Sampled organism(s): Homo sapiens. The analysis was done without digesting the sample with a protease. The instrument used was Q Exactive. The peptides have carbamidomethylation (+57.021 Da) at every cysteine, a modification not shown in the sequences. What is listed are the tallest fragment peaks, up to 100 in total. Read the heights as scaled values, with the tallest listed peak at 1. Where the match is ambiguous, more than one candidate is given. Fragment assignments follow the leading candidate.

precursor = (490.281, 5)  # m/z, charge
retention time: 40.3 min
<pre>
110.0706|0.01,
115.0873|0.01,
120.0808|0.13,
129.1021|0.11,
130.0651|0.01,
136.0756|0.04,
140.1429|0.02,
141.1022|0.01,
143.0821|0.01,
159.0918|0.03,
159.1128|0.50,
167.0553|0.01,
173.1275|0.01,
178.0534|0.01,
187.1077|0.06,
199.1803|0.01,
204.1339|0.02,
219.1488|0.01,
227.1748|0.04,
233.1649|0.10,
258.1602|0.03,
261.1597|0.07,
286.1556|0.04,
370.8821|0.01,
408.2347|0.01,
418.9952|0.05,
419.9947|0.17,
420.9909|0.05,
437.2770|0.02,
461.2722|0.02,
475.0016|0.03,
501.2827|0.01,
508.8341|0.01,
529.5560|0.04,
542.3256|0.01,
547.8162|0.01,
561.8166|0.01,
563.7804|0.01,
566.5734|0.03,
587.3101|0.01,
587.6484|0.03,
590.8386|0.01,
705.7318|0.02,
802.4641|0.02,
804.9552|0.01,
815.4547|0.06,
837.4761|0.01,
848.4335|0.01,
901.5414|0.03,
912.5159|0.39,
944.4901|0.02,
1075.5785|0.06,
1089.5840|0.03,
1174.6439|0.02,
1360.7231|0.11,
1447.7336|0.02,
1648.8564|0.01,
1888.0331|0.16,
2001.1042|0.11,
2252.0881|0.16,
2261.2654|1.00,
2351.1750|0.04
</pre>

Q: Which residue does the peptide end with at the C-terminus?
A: That is glycine (G).

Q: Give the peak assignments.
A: 204.1339 y2 +KG | 461.2722 y4 +KE | 815.4547 y7 +PEK | 408.2347 y7^2+ | 912.5159 y8 +P | 1075.5785 y9 +Y | 1174.6439 y10 +V | 1360.7231 y11 +W | 587.3101 y15^3+ | 1888.0331 y16 +K | 2001.1042 y17 +I | 2261.2654 y19 +FL | 187.1077 b2 +SV | 705.7318 b18^3+ | 542.3256 b5-H2O | 159.1128 a2 | 199.1803 int LI-CO | 227.1748 int LI | 233.1649 int FL-CO | 258.1602 int VW-CO | 261.1597 int FL | 286.1556 int VW | 120.0808 immonium F | 136.0756 immonium Y | 159.0918 immonium W | 587.6484 y15^3+ M+1

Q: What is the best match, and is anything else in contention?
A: SVFLIKGDKVWVYPPEKKEKG 99%

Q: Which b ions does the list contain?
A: b2 and b18.